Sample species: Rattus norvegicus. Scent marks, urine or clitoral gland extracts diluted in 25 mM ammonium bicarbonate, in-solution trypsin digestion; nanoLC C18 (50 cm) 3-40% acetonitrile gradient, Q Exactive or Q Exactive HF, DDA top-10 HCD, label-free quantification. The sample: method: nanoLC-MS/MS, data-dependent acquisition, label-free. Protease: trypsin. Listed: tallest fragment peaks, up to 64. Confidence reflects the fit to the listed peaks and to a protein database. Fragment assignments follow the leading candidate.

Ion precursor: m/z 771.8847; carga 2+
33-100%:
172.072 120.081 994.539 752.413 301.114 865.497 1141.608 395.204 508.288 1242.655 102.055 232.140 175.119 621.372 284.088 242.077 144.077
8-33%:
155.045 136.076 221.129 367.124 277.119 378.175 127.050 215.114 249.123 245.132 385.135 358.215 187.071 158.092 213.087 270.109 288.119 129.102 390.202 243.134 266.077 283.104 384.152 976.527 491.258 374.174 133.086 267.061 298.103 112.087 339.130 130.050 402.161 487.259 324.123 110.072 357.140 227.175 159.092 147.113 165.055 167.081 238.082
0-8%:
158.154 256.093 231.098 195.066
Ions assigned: {"y1 +R": 175.119, "y2 +G": 232.140, "y3 +Y": 395.204, "y4 +L": 508.288, "y5 +L": 621.372, "y6 +M": 752.413, "y7 +L": 865.497, "y8 +Q(+0.98)": 994.539, "y9 +F": 1141.608, "y10 +T": 1242.655, "b2 +NG": 172.072, "b3 +E": 301.114, "b4 +T": 402.161, "y1-NH3": 158.092, "y2-NH3": 215.114, "y3-NH3": 378.175, "y4-NH3": 491.258, "b2-NH3": 155.045, "b3-H2O": 283.104, "b3-NH3": 284.088, "b4-H2O": 384.152, "b4-NH3": 385.135, "a2": 144.077, "internal-GE": 187.071, "internal-ET-H2O": 213.087, "internal-TF-CO": 221.129, "internal-LL": 227.175, "internal-ET": 231.098, "internal-Q(+0.98)L": 243.134, "internal-LM": 245.132, "internal-TF": 249.123, "internal-GET-H2O": 270.109, "internal-FQ(+0.98)": 277.119, "internal-GET": 288.119, "internal-LML": 358.215, "internal-Q(+0.98)LM": 374.174, "internal-FQ(+0.98)L": 390.202, "internal-Q(+0.98)LML": 487.259, "E immonium": 102.055, "R-NH3 immonium": 112.087, "F immonium": 120.081, "Y immonium": 136.076}
Ranking:
1. NGETFQ(+0.98)LMLLYGR 0.99
PTMs: deamidation on Q6; Elemental formula: C69H107N17O21S; Error: +0.0 ppm; Matched intensity: 85%; Order taken from the database: N1-G2